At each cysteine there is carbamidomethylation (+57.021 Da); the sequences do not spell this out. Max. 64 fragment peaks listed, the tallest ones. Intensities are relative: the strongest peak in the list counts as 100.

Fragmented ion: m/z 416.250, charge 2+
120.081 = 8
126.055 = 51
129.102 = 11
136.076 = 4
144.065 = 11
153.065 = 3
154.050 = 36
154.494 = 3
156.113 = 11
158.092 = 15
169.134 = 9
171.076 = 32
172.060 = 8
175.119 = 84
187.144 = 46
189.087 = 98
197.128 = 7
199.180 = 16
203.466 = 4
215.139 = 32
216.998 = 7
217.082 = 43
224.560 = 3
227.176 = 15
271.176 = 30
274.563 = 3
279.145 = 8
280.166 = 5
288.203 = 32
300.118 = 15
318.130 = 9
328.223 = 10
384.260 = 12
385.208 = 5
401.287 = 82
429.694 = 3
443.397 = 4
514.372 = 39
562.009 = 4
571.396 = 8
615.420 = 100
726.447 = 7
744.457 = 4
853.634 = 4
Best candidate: SETIILR
Confidence in the match: 99%
Lower-ranked matches: none close
PTMs: none; Cleavages seen: 6 of 6; Order not fixed by the main ion series: none
Explained peaks:
- y1-NH3, 158.092
- y1, 175.119
- internal-TI-CO, 187.144
- a2, 189.087
- internal-TI-H2O, 197.128
- internal-II-CO, 199.180
- internal-TI, 215.139
- b2, 217.082
- internal-II, 227.176
- y2-NH3, 271.176
- y2, 288.203
- b3-H2O, 300.118
- b3, 318.130
- internal-TII, 328.223
- y3-NH3, 384.260
- y3, 401.287
- y4, 514.372
- y5, 615.420
- y6-H2O, 726.447
- y6, 744.457

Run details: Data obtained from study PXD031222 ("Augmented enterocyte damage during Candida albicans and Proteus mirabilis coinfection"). Organisms in this study: Candida albicans and Proteus mirabilis HI4320. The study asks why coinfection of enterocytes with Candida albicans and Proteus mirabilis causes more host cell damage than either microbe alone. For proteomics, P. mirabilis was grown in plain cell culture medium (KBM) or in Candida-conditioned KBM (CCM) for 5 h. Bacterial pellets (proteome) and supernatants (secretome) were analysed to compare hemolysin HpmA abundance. Sample conditions: strain: HI4320; medium: KBM cell culture medium; treatment: none (unconditioned medium); time: 5 h. The digesting enzyme was trypsin. Run on Q Exactive HF.